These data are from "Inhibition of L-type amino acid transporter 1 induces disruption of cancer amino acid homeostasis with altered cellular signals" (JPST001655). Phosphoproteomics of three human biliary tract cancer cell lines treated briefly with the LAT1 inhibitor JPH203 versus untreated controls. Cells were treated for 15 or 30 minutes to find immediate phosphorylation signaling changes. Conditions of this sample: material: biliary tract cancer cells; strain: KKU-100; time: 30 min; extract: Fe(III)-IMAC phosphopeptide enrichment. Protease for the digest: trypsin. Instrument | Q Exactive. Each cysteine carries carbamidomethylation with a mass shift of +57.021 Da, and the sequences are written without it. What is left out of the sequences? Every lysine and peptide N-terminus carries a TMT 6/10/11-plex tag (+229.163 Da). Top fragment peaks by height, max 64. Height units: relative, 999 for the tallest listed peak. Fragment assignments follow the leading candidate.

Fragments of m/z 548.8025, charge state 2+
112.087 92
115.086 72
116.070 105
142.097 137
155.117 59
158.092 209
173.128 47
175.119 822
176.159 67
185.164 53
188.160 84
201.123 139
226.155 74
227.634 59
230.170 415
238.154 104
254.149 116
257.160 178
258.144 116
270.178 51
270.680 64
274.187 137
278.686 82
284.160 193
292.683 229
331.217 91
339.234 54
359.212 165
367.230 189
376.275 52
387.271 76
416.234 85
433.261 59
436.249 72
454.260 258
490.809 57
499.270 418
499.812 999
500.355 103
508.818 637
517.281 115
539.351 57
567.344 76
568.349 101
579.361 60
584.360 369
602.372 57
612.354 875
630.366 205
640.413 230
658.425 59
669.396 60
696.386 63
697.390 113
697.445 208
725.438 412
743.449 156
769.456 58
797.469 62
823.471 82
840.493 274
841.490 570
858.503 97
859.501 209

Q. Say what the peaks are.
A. 175.119 -> y(1)+ +R | 274.187 -> y(2)+ +V | 387.271 -> y(3)+ +I | 500.355 -> y(4)+ +L | 359.212 -> b(1)+ +E | 416.234 -> b(2)+ +G | 158.092 -> y(1)-NH3+ | 257.160 -> y(2)-NH3+ | 640.413 -> y(6)-H3PO4+ | 499.270 -> b(3)-H3PO4+ | 612.354 -> b(4)-H3PO4+ | 725.438 -> b(5)-H3PO4+ | 331.217 -> a(1)+ | 499.812 -> precursor-H3PO4++ | 112.087 -> immonium R-NH3 | 230.170 -> intact tag

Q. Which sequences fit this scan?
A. EGT(ph)LIVR [high, 99%]

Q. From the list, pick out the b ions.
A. b1 and b2.

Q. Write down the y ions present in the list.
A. y1, y2, y3 and y4.